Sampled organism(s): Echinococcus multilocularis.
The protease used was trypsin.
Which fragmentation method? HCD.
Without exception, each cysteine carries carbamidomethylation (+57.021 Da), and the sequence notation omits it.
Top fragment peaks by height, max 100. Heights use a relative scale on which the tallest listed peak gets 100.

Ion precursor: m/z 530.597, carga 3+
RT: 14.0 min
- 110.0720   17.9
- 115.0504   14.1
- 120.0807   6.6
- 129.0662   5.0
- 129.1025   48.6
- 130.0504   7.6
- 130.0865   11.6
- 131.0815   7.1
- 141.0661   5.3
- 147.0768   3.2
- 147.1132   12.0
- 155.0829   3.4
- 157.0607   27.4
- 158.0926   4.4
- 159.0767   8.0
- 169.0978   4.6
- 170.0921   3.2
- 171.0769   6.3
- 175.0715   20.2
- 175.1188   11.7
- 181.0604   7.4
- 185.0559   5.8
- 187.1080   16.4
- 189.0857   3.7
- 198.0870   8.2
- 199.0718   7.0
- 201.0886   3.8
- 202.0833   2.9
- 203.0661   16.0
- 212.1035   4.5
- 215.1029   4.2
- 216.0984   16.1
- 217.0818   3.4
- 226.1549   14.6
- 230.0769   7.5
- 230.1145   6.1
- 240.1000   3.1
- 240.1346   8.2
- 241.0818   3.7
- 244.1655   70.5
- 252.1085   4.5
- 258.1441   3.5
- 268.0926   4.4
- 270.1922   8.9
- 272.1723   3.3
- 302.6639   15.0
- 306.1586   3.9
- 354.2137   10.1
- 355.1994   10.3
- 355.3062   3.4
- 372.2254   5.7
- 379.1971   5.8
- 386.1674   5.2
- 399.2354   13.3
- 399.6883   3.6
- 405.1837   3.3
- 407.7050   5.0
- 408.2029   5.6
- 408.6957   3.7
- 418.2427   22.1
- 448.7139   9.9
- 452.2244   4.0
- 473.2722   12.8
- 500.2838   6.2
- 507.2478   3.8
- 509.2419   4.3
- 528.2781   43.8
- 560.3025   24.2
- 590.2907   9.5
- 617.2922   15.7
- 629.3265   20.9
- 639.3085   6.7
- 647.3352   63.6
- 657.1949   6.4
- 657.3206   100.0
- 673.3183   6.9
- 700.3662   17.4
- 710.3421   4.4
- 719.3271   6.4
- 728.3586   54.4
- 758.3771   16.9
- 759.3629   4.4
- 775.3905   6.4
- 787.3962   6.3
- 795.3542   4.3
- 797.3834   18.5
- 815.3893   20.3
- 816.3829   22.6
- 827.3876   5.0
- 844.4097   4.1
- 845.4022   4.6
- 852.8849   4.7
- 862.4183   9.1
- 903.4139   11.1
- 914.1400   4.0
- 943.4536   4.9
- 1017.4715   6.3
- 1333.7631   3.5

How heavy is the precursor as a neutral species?
1588.769 Da = 3 × (m/z − 1.00728).

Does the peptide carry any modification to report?
Modifications to report: none.

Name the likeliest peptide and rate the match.
RIEEEASQSSTQPK (0.99)

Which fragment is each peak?
129.1025 -> y1-H2O; 130.0865 -> y1-NH3; 131.0815 -> int AS-CO; 141.0661 -> int AS-H2O; 147.0768 -> int SS-CO; 147.1132 -> y1; 157.0607 -> int SS-H2O; 159.0767 -> int AS; 171.0769 -> int ST-H2O; 175.0715 -> int SS; 189.0857 -> int ST; 198.0870 -> int SQ-H2O; 201.0886 -> int EA; 212.1035 -> int TQ-H2O; 216.0984 -> int SQ; 226.1549 -> y2-H2O; 230.1145 -> int TQ; 244.1655 -> y2; 270.1922 -> b2; 354.2137 -> y3-H2O; 355.1994 -> y3-NH3; 372.2254 -> y3; 379.1971 -> y7-H2O(2+); 399.2354 -> b3; 399.6883 -> b7-NH3(2+); 408.2029 -> b7(2+); 473.2722 -> y4; 500.2838 -> a4; 528.2781 -> b4; 560.3025 -> y5; 629.3265 -> y6-H2O; 639.3085 -> b5-H2O; 647.3352 -> y6; 657.3206 -> b5; 700.3662 -> a6; 710.3421 -> b6-H2O; 728.3586 -> b6; 775.3905 -> y7; 787.3962 -> a7; 797.3834 -> b7-H2O; 815.3893 -> b7; 844.4097 -> y8-H2O; 845.4022 -> y8-NH3; 862.4183 -> y8; 943.4536 -> b8

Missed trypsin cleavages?
After R1; 1 in total.

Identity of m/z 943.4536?
At m/z 943.4536 the ion is b8, which denotes the first 8 residues (RIEEEASQ), charge 1+.

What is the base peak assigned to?
Identity of m/z 657.3206: b5 - the first 5 residues (RIEEE), charge 1+.